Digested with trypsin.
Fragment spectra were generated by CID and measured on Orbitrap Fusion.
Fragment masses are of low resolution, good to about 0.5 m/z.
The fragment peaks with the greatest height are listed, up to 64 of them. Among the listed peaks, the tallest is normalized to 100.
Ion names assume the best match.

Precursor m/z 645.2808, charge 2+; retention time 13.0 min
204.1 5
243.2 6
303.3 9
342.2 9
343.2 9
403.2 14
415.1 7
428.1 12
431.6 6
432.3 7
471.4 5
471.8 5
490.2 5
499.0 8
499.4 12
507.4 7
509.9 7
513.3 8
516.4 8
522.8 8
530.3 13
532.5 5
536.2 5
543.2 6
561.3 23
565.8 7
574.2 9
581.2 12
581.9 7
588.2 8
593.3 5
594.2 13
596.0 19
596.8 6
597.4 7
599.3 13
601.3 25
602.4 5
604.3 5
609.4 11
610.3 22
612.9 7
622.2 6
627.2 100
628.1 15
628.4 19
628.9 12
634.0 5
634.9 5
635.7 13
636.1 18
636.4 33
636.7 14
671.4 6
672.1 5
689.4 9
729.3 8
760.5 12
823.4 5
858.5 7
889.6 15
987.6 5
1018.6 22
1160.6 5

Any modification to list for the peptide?
No.

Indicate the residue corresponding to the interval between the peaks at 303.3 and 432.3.
gap=129.0; residue=glutamate (E); residue mass=129.0

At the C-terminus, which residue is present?
It is arginine (R).

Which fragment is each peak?
y2	303.3
y3	432.3
y4	561.3
y5	689.4
y6	760.5
y7	889.6
y8	1018.6
y8++	509.9
b5	530.3
b6	601.3
b7	729.3
b8	858.5
b9	987.6
y5-H2O	671.4
parent-H2O++	636.4
b6 iso1	602.4

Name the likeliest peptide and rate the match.
#1 AAEEEAQEEQR - almost certain, 99%

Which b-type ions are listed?
b5, b6, b7, b8 and b9.

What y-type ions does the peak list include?
y2, y3, y4, y5, y6, y7 and y8.

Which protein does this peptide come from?
WW domain-containing protein (AB1Y20_021507, A0AB34JIV3), residues 454 to 464.

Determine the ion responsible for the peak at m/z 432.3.
m/z 432.3 is y3: the last 3 residues (EQR), charge 1+.